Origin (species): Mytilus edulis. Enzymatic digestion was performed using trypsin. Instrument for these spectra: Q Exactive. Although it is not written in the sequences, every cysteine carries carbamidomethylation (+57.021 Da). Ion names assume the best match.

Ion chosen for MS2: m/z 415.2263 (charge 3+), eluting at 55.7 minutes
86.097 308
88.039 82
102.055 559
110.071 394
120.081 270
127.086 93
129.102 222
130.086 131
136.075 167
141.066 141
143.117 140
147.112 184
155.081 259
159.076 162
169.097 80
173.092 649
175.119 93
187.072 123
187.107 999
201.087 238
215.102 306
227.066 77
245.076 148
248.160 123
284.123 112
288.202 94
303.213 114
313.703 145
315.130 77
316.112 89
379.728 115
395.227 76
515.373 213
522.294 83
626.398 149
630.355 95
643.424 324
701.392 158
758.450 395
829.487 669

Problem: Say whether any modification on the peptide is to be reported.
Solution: No, none to report.

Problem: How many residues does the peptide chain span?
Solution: It contains 11 residues.

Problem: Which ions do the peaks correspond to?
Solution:
mz,ion
147.11,y1
303.21,y2
643.42,y5
758.45,y6
379.73,y6++
829.49,y7
522.29,y9++
201.09,b2
316.11,b3
129.10,y1-H2O
130.09,y1-NH3
626.40,y5-NH3
313.70,y5-NH3++
173.09,a2
159.08,int AD-CO
187.07,int AD
187.11,int DV-CO
215.10,int DV
227.07,int ED-H2O
245.08,int ED
315.13,int ADQ
86.10,L/I immonium
88.04,D immonium
102.06,E immonium

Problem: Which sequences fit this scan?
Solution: AEDVADQVLRK
Certainty: high, 99%